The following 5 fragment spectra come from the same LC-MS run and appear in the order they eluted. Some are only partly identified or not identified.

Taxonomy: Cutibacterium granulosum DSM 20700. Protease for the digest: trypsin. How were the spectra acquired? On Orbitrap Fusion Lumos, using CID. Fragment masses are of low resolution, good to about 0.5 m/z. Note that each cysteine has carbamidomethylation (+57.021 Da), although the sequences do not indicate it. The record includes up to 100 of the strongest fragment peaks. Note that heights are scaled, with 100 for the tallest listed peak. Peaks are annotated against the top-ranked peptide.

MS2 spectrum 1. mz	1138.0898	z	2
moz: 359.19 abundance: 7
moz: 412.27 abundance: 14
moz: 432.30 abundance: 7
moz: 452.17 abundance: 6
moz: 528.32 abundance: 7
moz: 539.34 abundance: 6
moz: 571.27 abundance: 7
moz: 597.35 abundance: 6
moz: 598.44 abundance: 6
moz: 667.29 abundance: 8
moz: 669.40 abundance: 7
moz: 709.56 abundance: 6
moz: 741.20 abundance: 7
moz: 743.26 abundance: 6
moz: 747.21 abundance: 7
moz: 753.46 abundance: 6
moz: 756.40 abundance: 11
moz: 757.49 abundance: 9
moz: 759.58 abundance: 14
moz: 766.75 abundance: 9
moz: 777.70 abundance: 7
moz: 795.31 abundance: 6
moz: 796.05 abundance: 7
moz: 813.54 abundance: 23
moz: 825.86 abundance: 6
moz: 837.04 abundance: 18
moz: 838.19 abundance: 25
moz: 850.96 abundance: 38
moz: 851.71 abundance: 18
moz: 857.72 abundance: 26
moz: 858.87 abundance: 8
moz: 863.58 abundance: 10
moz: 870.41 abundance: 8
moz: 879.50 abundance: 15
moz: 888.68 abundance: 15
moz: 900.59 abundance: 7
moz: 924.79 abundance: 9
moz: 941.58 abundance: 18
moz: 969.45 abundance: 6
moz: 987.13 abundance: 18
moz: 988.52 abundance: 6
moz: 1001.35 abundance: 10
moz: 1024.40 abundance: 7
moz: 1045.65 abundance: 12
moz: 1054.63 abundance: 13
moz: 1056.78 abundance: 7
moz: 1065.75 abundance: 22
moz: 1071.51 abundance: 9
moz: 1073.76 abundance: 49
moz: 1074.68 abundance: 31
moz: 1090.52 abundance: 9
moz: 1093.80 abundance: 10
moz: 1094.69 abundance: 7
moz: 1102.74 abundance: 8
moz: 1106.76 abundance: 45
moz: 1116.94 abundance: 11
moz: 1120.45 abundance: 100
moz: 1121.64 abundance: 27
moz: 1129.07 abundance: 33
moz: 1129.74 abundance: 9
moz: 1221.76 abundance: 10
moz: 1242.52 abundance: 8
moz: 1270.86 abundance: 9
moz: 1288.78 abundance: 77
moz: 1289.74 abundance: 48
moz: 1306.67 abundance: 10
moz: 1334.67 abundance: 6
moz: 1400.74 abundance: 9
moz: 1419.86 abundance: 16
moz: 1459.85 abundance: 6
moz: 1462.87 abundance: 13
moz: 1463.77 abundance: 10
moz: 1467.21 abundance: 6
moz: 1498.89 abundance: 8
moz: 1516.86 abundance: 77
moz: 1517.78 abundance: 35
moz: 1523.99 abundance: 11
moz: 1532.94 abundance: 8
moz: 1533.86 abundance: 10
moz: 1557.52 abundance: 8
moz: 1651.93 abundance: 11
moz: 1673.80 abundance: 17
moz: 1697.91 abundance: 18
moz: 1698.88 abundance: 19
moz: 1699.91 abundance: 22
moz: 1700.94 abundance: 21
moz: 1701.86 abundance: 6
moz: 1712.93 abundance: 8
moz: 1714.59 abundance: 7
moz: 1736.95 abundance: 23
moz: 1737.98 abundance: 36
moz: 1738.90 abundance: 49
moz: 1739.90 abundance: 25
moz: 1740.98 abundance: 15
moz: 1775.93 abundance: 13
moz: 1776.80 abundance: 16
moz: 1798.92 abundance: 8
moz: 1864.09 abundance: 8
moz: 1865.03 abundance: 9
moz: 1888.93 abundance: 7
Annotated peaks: a4 = 359.19; y4 = 412.27; b6-H2O = 539.34; y6 = 598.44; y7 = 669.40; y14-H2O++ = 709.56; y8 = 756.40; y9 = 813.54; y16-H2O++ = 850.96; y17++ = 888.68; y10 = 941.58; b9-H2O = 969.45; b19++ = 1001.35; y11 = 1054.63; a10 = 1056.78; prec-H2O++ = 1129.07; b11 = 1221.76; y13 = 1288.78; y13 isotope = 1289.74; b12 = 1334.67; b13 = 1462.87; b13 isotope = 1463.77; y15 = 1532.94; a17 = 1736.95; y17 = 1775.93; y17 isotope = 1776.80; b18 = 1864.09; b18 isotope = 1865.03; y18 = 1888.93
Sequences that fit:
- VSTVIGWPM[+15.9949]PHLQGSASVHGAK (prob. 55%)
- VSTVIGW[+15.9949]PMPHLQGSASVHGAK (prob. 45%)

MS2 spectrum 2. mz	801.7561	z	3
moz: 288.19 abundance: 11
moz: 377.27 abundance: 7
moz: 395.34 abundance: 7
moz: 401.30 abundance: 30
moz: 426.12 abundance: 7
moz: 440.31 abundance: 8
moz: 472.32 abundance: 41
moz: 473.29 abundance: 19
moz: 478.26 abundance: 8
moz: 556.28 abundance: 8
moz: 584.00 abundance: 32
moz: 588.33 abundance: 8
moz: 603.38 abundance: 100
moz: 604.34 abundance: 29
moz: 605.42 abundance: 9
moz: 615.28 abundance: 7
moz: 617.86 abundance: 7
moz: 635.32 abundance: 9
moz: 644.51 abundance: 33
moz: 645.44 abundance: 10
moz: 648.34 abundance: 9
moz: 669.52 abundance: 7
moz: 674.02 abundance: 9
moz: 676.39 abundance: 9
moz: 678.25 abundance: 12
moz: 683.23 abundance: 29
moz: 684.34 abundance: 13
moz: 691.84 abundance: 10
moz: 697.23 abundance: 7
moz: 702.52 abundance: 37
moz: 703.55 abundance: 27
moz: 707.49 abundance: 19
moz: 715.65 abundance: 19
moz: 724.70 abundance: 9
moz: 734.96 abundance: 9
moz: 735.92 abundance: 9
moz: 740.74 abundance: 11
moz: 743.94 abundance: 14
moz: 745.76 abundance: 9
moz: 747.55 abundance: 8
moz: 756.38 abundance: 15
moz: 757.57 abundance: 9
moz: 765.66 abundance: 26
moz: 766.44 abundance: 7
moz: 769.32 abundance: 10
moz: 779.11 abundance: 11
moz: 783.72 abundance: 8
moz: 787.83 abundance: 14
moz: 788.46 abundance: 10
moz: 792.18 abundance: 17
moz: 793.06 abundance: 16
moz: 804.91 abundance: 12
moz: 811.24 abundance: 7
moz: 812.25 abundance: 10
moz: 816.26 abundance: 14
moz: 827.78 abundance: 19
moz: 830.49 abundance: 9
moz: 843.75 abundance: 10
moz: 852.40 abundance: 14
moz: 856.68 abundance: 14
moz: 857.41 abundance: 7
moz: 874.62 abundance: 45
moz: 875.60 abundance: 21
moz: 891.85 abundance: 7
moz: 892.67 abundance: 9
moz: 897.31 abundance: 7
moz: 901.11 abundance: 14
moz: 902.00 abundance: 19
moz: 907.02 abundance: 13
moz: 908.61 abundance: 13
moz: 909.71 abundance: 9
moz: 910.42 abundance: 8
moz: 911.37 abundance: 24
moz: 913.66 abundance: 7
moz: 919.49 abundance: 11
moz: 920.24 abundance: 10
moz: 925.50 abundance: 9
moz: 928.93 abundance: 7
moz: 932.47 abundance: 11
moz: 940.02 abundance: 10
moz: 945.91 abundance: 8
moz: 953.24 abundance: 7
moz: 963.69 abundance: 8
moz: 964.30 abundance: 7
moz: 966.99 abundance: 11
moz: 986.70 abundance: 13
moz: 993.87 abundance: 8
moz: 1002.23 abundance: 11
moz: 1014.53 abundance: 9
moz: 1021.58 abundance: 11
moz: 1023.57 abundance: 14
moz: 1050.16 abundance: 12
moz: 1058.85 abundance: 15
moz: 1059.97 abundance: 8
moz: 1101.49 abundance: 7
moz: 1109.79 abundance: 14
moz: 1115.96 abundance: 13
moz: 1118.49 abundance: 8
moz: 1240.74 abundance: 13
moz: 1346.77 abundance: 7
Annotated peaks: y2 = 288.19; b4 = 377.27; y3 = 401.30; y4 = 472.32; b13++ = 584.00; y5 = 603.38; y5 isotope = 604.34; b14++ = 648.34; b15++ = 691.84; y6 = 702.52; b16++ = 765.66; y8-NH3 = 857.41; y8 = 874.62; y8 isotope = 875.60; b19++ = 901.11; b10 = 925.50; b21++ = 1002.23; y20++ = 1014.53; y9 = 1021.58
Sequences that fit:
- SMTGHLLGGAGALESFATVMALLR (prob. 98%)
Formula: C105H175N29O31S2 | Error: +0.6 ppm | Explained intensity: 33% | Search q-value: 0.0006 | Order taken from the database: S1-G4, H5-A10, G11-L13, A17-T18, L23-R24

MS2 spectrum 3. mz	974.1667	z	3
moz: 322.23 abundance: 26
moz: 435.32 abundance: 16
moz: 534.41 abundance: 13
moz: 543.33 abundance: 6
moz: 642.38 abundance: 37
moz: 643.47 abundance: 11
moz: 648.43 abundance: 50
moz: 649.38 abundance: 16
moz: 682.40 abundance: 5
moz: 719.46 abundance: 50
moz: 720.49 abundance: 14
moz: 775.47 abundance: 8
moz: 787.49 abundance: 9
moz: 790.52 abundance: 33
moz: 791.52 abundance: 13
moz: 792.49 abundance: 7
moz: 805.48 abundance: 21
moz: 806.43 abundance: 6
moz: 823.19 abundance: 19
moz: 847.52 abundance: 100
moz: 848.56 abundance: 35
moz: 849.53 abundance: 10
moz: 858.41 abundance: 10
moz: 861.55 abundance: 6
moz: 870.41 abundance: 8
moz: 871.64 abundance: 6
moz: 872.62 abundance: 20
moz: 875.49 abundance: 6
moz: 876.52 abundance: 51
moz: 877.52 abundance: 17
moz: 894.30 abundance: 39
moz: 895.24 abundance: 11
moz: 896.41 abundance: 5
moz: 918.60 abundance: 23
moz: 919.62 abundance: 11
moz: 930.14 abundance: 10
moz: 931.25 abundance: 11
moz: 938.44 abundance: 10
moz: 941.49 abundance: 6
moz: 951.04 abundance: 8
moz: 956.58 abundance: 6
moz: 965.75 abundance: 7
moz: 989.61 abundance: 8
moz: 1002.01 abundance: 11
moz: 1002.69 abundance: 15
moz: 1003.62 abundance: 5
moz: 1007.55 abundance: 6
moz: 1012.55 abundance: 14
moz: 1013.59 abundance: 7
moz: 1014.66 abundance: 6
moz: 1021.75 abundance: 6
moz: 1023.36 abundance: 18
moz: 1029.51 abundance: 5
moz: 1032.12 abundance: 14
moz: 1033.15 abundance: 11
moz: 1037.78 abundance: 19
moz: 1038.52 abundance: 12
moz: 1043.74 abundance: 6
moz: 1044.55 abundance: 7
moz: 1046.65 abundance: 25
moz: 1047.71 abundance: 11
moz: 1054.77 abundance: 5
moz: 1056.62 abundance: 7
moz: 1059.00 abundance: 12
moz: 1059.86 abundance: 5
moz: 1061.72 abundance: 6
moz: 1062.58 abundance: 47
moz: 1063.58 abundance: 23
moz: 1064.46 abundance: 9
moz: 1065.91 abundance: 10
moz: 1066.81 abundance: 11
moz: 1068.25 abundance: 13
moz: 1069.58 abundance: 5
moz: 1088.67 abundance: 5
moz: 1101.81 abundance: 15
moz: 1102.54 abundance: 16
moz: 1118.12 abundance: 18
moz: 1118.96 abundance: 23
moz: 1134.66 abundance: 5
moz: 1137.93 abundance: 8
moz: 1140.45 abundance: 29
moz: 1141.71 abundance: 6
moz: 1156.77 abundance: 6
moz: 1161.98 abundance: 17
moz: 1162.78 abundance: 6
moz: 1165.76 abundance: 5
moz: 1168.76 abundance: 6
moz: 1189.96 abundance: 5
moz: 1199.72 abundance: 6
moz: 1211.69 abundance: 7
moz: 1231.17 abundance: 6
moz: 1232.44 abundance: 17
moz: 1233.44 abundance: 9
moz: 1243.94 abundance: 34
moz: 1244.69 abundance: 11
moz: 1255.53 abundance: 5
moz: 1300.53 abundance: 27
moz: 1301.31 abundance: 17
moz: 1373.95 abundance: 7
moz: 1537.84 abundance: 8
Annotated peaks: y2 = 322.23; y3 = 435.32; y4 = 534.41; b6 = 543.33; b7 = 642.38; b7 isotope = 643.47; y5 = 648.43; y5 isotope = 649.38; y6 = 719.46; y6 isotope = 720.49; b15++ or b8-H2O = 787.49; y7 = 790.52; y7 isotope = 791.52; b8 = 805.48; b8 isotope = 806.43; b16++ = 823.19; y8 = 847.52; y8 isotope = 848.56; b9-H2O = 858.41; b17++ or y18-H2O++ = 872.62; b9 = 876.52; b9 isotope = 877.52; y9 = 918.60; y9 isotope = 919.62; y19++ = 930.14; y10 = 989.61; b20++ = 1002.01; y20++ = 1023.36; b21++ = 1037.78; b10-H2O = 1044.55; y11 = 1046.65; y11 isotope = 1047.71; y21++ = 1059.00; b10 = 1062.58; b10 isotope = 1063.58; b23++ = 1101.81; y22++ = 1140.45; y23++ = 1189.96; b26++ = 1243.94; b27++ = 1300.53; b28++ = 1373.95
Sequences that fit:
- DLGADAVYAWPTAEIAVMGAAGAANVIFR (prob. 99%)
Formula: C132H202N34O39S | Error: +6.6 ppm | Explained intensity: 63% | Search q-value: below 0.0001 | Order taken from the database: D1-A6, P11-A16, V17-M18

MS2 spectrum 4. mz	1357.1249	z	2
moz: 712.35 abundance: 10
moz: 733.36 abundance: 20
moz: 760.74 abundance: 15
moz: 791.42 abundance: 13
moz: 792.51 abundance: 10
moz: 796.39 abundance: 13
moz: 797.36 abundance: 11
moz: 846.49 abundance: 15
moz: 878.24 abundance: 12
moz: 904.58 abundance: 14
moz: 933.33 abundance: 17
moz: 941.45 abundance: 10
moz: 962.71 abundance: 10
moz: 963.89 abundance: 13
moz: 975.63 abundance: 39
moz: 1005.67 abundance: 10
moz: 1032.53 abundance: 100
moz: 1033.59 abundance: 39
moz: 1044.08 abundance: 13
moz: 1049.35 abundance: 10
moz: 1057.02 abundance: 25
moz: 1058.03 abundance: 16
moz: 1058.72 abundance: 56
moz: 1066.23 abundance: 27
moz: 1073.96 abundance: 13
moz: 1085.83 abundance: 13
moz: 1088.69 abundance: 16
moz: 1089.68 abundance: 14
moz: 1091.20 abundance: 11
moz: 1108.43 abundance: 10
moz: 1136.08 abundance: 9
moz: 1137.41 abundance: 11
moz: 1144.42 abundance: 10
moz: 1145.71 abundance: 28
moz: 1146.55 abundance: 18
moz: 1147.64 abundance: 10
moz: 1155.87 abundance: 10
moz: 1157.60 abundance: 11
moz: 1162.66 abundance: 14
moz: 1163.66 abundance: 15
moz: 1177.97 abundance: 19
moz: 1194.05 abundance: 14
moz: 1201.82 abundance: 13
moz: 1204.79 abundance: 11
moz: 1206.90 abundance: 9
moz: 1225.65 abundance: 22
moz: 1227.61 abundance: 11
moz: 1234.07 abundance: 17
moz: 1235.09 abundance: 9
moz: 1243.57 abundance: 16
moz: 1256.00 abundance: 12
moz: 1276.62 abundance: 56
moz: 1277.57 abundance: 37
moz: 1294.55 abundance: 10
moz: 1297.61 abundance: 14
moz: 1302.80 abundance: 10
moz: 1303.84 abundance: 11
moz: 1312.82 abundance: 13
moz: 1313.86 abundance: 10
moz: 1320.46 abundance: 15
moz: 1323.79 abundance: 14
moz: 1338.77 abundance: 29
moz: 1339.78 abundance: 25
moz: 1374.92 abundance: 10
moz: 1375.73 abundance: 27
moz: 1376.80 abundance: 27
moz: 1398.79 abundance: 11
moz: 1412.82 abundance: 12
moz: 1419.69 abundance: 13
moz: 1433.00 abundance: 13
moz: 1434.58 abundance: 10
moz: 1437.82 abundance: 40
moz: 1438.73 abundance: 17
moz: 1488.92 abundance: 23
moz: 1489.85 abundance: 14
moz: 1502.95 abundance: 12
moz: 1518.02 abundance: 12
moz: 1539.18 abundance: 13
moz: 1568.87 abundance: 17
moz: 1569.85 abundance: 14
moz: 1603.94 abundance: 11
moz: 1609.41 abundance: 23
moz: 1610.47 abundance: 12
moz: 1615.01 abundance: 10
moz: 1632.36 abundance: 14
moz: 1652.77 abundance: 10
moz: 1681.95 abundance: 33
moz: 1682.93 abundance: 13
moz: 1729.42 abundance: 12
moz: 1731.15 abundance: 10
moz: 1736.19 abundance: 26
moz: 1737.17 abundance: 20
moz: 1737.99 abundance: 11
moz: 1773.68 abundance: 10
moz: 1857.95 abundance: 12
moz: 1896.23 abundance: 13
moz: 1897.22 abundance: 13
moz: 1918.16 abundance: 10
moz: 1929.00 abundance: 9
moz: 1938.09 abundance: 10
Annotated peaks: y7 = 733.36; y8 = 846.49; y9 = 975.63; y10 = 1032.53; y10 isotope = 1033.59; y11 = 1145.71; y11 isotope = 1146.55; b10 = 1225.65; y12 = 1276.62; y12 isotope = 1277.57; b11 = 1338.77; b11 isotope = 1339.78; y13 = 1375.73; y13 isotope = 1376.80; b12 = 1437.82; b12 isotope = 1438.73; y14 = 1488.92; y14 isotope = 1489.85; b13 = 1568.87; b13 isotope = 1569.85; b14 = 1681.95; b14 isotope = 1682.93
Sequences that fit:
- YFEEDPETDVIVMIGEIGGDAEER (prob. 90%)
Formula: C117H177N27O45S | Error: +8.8 ppm | Explained intensity: 39% | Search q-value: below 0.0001 | Order taken from the database: Y1-V10, G18-R24

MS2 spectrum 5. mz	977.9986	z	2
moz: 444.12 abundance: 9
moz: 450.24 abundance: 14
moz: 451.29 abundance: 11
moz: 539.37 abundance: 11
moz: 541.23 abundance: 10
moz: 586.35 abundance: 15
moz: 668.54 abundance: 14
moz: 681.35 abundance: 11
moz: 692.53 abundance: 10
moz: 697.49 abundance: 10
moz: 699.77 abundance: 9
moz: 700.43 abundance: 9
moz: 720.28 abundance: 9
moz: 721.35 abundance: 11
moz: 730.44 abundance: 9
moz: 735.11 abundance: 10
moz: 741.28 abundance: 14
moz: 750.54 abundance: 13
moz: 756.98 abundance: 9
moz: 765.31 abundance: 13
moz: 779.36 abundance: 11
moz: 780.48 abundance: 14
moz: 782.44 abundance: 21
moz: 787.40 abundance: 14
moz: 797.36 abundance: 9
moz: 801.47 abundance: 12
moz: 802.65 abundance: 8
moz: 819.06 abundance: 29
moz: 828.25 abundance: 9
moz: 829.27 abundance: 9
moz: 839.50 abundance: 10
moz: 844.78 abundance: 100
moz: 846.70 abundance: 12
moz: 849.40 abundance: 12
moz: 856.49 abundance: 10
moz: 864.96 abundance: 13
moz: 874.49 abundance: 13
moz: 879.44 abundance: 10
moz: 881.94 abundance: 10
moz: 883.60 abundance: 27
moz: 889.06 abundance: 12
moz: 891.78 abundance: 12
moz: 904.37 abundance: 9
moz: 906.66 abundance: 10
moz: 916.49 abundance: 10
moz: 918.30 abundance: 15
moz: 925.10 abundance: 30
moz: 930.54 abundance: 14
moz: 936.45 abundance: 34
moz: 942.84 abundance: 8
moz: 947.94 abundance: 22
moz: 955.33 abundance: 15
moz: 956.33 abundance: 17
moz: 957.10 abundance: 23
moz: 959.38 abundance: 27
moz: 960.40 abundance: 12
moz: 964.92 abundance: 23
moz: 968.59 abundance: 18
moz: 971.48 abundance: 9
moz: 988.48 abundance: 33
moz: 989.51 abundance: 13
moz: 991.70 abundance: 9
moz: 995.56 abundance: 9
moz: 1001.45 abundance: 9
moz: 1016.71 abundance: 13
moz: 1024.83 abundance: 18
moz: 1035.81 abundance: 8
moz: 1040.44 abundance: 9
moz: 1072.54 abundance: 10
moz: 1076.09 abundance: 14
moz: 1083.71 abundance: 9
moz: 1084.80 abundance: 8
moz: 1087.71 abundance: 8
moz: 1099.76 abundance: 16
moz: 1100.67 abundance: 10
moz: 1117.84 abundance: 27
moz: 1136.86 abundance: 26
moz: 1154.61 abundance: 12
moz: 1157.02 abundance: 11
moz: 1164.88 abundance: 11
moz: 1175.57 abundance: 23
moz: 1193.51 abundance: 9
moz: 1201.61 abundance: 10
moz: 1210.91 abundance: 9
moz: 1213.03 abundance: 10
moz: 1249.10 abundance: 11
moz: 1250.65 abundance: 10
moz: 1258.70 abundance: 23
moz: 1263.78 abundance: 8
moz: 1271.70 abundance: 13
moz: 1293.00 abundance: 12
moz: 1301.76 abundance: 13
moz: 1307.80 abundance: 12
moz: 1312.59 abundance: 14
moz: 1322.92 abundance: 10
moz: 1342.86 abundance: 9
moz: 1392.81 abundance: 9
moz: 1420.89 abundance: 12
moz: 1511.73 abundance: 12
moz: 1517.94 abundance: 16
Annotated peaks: y5 = 681.35; y6 = 780.48; b8-H2O = 801.47; y7 = 879.44; y8 = 936.45; b10-H2O = 1001.45; b12 = 1175.57
Sequences that fit:
- FSAVEGDIVTGVVQQSYR (prob. 90%)
Formula: C86H135N23O29 | Error: +1.6 ppm | Explained intensity: 8% | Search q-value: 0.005 | Order taken from the database: F1-T10, Q14-R18